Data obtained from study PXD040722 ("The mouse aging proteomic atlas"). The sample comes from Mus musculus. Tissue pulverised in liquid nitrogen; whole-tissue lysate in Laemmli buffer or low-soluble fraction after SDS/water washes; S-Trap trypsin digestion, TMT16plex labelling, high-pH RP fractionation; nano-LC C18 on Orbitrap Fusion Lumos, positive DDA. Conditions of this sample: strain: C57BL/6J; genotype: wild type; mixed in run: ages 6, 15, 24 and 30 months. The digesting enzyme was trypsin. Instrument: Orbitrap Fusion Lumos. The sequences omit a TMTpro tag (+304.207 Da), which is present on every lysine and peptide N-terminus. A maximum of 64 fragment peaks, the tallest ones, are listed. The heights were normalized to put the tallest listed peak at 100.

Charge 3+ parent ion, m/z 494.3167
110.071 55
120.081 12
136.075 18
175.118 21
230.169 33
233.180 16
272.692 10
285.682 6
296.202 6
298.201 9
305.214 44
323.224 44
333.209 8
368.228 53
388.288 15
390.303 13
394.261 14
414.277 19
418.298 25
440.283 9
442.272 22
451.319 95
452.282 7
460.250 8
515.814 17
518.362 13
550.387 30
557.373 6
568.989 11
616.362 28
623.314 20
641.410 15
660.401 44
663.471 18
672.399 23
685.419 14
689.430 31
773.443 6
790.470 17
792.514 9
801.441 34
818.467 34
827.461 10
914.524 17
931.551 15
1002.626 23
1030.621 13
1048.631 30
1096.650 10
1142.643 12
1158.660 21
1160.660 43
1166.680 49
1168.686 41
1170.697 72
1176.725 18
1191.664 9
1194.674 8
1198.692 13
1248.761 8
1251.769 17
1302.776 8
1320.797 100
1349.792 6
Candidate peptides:
1. LRDELVK (confident)
Modified residues: only the fixed ones | Elemental formula: C54[13C]14H119N13[15N]4O18 | Precursor error: +0.9 ppm | Bond coverage: 5 of 6 | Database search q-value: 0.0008 | Protein match: Filamin-A-interacting protein 1 (Filip1, Q9CS72) | Position in protein: 236-242 | Protein's organism: Mus musculus | Precursor neutral mass: 1479.928 Da | Residues the ladder does not order: R2-D3
Annotation: y1 451.319, y2 550.387, y3 663.471, y4 792.514, b1 418.298, b3 689.430, b4 818.467, b5 931.551, b6 1030.621, b6 2+ 515.814, b2-NH3 557.373, b3-NH3 672.399, b4-NH3 801.441, b5-NH3 914.524, a1 390.303, a4 790.470, a6 1002.626, cleaved tag 305.214